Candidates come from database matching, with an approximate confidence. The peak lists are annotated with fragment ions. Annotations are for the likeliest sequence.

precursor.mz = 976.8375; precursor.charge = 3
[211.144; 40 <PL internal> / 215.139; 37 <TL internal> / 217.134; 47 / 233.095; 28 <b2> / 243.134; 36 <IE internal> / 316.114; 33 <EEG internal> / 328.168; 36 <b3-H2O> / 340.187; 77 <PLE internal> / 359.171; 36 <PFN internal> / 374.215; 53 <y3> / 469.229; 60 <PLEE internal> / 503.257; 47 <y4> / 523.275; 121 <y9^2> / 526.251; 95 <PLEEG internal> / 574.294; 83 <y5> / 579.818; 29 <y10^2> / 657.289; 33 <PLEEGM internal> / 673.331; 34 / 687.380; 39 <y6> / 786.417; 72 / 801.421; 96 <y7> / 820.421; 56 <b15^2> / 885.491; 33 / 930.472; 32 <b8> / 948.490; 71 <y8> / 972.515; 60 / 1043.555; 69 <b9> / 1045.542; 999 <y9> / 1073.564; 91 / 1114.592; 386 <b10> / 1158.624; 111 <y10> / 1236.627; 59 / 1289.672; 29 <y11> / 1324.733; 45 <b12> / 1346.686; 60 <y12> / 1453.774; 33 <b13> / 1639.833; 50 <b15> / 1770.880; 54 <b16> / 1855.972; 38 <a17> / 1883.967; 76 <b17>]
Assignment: MTLADIERIAPLEEGMLPFNLAEAQR
Assignment confidence: 99%
Chemical formula: C128H210N34O40S2
Monoisotopic mass: 2927.4885 Da
Explained intensity: 89%
Backbone bonds with an ion: 16 of 25
Observed mass: 2927.491 Da
Residues the ladder does not order: M1-T2, L3-R8, P11-L12, A24-R26

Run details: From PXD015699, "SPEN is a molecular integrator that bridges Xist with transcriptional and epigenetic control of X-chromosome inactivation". Origin (species): Mus musculus. Recorded for this sample: material: nuclear extract; extract: GFP-trap immunoprecipitate. Proteolysis was carried out with trypsin. MS instrument: Q Exactive HF-X | fragmentation: HCD.